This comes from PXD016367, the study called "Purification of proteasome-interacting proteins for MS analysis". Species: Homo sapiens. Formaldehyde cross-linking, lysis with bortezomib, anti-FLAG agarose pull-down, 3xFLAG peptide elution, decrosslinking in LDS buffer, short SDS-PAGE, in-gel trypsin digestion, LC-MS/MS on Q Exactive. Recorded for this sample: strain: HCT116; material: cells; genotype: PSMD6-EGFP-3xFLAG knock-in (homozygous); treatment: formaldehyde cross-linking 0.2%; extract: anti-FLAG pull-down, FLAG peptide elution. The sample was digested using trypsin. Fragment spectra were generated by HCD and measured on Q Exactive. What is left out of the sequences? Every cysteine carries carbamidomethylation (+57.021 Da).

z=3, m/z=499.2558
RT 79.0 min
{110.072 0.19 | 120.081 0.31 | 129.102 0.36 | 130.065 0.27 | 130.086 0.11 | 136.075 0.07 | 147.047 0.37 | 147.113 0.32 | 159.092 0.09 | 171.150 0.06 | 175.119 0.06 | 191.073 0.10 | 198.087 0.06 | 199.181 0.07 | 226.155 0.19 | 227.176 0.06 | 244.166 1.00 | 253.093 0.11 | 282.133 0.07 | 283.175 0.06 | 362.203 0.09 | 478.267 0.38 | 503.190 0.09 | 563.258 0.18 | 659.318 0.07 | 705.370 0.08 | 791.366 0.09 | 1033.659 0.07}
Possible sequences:
1) (+26)-NGIHDLDNISFPK 0.85
PTMs: an acetaldehyde adduct on the N-terminus
Calculated mass: 1494.7467 Da
Precursor mass error: -0.7 ppm
Intensity explained: 71%
From protein: Proteasome subunit beta type-2 (PSMB2, P49721)
Position in protein: 186-198
Taxon: Homo sapiens
Neutral mass: 1494.746 Da
Fragment matches:
mz,ion
147.11,y1
244.17,y2
478.27,y4
198.09,b2
563.26,b5
282.13,b5^2
791.37,b7
129.10,y1-H2O
130.09,y1-NH3
226.16,y2-H2O
659.32,b6-NH3
283.18,a3
253.09,HD internal
110.07,imm H
120.08,imm F